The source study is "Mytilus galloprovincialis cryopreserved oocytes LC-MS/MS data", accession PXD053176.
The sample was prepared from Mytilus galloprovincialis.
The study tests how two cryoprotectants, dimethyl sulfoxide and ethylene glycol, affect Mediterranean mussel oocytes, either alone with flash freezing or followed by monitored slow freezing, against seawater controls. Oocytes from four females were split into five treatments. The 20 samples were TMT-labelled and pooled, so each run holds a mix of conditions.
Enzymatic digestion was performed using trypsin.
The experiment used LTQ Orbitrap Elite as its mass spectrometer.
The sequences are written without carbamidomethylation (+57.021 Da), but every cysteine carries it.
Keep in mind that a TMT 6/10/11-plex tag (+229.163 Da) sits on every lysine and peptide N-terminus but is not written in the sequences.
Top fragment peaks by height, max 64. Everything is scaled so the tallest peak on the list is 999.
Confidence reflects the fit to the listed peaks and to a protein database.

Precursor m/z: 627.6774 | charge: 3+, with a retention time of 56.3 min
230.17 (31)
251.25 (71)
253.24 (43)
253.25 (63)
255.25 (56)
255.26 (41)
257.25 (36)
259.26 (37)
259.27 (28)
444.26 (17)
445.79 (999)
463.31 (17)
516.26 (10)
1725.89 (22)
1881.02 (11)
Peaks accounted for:
- 463.31: y2 +SK
- 516.26: b4
- 1881.02: precursor
- 230.17: intact tag
Sequences that fit:
  GGGDEKETADSK (confidence 0.60)
Observed mass: 1880.010 Da